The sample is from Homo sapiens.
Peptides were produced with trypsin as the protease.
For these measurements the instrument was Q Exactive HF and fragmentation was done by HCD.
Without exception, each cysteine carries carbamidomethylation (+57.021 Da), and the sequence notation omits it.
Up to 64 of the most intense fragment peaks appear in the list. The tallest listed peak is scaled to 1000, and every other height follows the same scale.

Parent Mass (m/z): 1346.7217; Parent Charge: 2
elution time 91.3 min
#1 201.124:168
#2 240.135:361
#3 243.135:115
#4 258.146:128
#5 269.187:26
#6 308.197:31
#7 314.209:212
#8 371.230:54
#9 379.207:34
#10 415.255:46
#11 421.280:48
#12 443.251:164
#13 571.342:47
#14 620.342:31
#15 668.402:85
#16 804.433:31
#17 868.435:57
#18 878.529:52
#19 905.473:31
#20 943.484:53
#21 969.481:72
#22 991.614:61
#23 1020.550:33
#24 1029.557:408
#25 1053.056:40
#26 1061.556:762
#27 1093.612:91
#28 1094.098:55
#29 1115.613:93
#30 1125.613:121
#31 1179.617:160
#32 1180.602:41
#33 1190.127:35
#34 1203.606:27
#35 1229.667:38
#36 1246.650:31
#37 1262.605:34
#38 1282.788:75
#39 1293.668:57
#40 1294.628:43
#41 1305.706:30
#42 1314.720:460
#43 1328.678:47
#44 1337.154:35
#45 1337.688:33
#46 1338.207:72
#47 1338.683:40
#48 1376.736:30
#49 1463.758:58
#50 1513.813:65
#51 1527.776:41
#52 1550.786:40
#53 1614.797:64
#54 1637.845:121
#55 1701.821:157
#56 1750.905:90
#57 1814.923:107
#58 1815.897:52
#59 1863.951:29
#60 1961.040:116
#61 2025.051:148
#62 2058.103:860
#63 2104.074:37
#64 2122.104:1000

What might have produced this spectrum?
#1 SLIEKPPILSSSFNPITGTM[Oxidation]LAGFR, probability 0.99

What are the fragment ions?
379.207 y3; 868.435 y8; 969.481 y9; 1179.617 y11; 1293.668 y12; 1527.776 y14; 1614.797 y15; 1701.821 y16; 1814.923 y17; 2025.051 y19; 2122.104 y20; 1061.556 y20²⁺; 1125.613 y21²⁺; 1190.127 y22²⁺; 1246.650 y23²⁺; 201.124 b2; 314.209 b3; 443.251 b4; 571.342 b5; 668.402 b6; 878.529 b8; 991.614 b9; 1513.813 b14; 804.433 y8-CH4SO; 1229.667 y12-CH4SO; 1376.736 y13-CH4SO; 1463.758 y14-CH4SO; 1750.905 y17-CH4SO; 1961.040 y19-CH4SO; 2058.103 y20-CH4SO; 2104.074 y20-H2O; 1029.557 y20-CH4SO²⁺; 1053.056 y20-NH3²⁺; 415.255 a4; 1314.720 prec-CH4SO²⁺; 1338.207 prec-NH3²⁺; 240.135 int. EK-H2O; 243.135 int. IE; 258.146 int. EK; 308.197 int. PPI; 371.230 int. IEK; 421.280 int. PPIL

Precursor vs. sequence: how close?
Error in ppm: -0.6 (calculated m/z 1346.7226).

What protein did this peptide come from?
Mediator of RNA polymerase II transcription subunit 19 (MED19, A0JLT2), residues 129 to 153.

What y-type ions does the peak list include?
y3, y8, y9, y11, y12, y14, y15, y16, y17, y19, y20, y21, y22 and y23.

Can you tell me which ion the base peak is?
mz=2122.104; ion=y20; description=the last 20 residues (PPILSSSFNPITGTMLAGFR), charge 1+